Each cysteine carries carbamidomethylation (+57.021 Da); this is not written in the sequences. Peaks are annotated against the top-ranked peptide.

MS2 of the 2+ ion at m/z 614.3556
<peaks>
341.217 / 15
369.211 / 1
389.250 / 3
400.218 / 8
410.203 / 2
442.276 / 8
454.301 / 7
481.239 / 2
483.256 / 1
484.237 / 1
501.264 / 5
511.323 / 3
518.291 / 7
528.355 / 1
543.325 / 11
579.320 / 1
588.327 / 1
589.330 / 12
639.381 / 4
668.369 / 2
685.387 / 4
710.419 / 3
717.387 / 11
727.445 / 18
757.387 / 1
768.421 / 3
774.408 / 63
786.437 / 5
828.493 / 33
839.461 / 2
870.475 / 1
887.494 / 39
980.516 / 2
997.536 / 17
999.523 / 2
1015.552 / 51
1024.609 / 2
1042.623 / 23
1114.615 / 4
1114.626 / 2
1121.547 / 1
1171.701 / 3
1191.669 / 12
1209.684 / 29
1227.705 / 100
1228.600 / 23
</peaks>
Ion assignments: 389.25 y2 +K(+86.04)R; 518.29 y3 +E; 589.33 y4 +A; 717.39 y5 +Q; 774.41 y6 +G; 887.49 y7 +L; 1015.55 y8 +Q; 1114.63 y9 +V; 341.22 b3 +LVQ; 454.30 b4 +L; 511.32 b5 +G; 639.38 b6 +Q; 710.42 b7 +A; 839.46 b8 +E; 501.26 y3-NH3; 757.39 y6-NH3; 997.54 y8-H2O; 1227.71 p
Assignment: LVQLGQAEK(+86.04)R (confidence 90%)
Modifications: hydroxyisobutyrylation on K9
Molecular formula: C53H94N16O17
Calculated mass: 1226.6983 Da
Precursor error: -1.3 ppm
Backbone bonds with an ion: 8 of 9
Protein's organism: Mus musculus
Precursor neutral mass: 1226.697 Da
Order not shown by the fragments: K9-R10

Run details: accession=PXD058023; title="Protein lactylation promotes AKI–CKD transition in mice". Species of origin: Mus musculus. Protein digestion was performed with trypsin. Instrument used: timsTOF Pro. The software merged each recognised isotope cluster into one peak at charge 1.